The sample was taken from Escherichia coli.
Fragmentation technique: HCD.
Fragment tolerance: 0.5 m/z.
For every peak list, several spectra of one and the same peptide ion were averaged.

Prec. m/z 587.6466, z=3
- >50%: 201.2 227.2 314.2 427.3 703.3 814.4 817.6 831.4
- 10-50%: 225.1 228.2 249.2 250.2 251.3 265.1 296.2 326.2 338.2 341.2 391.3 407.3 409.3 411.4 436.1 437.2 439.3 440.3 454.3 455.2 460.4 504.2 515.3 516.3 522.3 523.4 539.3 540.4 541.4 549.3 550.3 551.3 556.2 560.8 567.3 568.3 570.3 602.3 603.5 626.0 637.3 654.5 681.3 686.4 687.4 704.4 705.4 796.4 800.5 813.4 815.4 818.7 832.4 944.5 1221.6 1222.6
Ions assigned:
mz,ion
265.1,y2 +MD
515.3,y4 +HL
602.3,y5 +S
703.3,y6 +T
831.4,y7 +Q
944.5,y8 +L
1221.6,y10 +NY
201.2,b2 +TV
314.2,b3 +L
427.3,b4 +L
540.4,b5 +L
654.5,b6 +N
817.6,b7 +Y
407.3,y7-H2O^2+
296.2,b3-H2O
522.3,b5-H2O
800.5,b7-NH3
409.3,b7^2+ or b4-H2O
818.7,b7 isotope
832.4,y7 isotope
1222.6,y10 isotope
Top hit: TVLLLNYLQTSHLMD (high, 99%)
Calculated mass: 1759.9179 Da
Matched intensity: 38%
Cleavages seen: 11 of 14
From protein: GDP-mannose pyrophosphatase (nudK, P37128)
Residues: 177-191
Taxon: Escherichia coli
Stretches of unproven order: T1-V2, H12-L13, M14-D15